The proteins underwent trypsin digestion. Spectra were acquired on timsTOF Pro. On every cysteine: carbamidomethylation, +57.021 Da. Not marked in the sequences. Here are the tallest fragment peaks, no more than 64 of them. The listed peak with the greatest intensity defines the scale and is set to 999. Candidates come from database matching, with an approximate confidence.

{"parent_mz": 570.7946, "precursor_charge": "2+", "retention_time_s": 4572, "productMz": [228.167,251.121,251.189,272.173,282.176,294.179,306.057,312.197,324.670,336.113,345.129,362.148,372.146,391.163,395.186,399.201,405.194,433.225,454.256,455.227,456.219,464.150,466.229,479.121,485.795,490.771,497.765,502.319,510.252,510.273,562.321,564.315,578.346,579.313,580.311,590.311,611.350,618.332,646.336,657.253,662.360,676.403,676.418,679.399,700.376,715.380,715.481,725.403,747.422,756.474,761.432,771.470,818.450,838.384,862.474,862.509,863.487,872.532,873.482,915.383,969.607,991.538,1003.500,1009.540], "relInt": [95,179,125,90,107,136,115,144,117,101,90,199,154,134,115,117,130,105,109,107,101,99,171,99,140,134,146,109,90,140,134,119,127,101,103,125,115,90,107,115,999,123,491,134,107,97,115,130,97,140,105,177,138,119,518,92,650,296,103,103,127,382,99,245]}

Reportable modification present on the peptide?
No modifications to list.

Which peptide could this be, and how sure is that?
MFTVTSWLR
Match confidence: 0.99

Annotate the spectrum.
a2 251.121
b3-H2O 362.148
y5 662.360
y6 761.432
y7 862.474
y8-H2O 991.538
y8 1009.540

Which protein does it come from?
Cell adhesion molecule 1 isoform X1 (cadm1a, A0A6P6IZU1, Carassius auratus), residues 194 to 202; it is shared, with other genes numbering 29.

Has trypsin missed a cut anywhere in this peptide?
No missed sites.